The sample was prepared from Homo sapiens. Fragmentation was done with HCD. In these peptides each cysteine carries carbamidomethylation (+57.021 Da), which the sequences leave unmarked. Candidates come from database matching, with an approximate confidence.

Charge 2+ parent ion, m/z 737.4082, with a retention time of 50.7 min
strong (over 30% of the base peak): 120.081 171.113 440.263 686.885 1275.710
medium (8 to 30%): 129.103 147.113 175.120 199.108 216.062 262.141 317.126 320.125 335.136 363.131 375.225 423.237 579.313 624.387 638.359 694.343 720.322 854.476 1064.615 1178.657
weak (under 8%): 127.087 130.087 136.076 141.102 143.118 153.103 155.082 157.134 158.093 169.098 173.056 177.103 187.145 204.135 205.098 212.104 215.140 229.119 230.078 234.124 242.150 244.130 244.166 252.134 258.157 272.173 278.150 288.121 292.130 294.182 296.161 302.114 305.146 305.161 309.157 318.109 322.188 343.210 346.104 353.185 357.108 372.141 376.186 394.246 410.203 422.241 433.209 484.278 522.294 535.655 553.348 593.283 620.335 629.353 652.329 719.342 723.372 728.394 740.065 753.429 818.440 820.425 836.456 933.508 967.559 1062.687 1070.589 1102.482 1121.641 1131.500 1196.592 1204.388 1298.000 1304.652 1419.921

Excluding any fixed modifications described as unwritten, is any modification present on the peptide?
Negative.

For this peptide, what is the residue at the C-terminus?
R, that is, arginine.

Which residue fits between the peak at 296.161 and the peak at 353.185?
That is a gap of 57.024, so it matches glycine (G) (residue mass 57.021).

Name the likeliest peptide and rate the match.
TPPGGPLTEALPPAR
Certainty: 0.99
Runners-up: none close

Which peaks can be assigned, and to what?
175.120 (y1); 343.210 (y3); 440.263 (y4); 553.348 (y5); 624.387 (y6); 753.429 (y7); 854.476 (y8); 967.559 (y9); 1064.615 (y10); 1121.641 (y11); 1178.657 (y12); 1275.710 (y13); 638.359 (y13^2); 686.885 (y14^2); 199.108 (b2); 296.161 (b3); 353.185 (b4); 410.203 (b5); 158.093 (y1-17); 423.237 (y4-17); 629.353 (y13-18^2); 278.150 (b3-18); 171.113 (a2); 127.087 (int PG-28); 141.102 (int PA-28); 155.082 (int PG); 169.098 (int PA); 187.145 (int LT-28); 212.104 (int PGG); 215.140 (int LT); 252.134 (int PPG); 309.157 (int PPGG); 422.241 (int PGGPL)

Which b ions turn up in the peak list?
b2, b3, b4 and b5.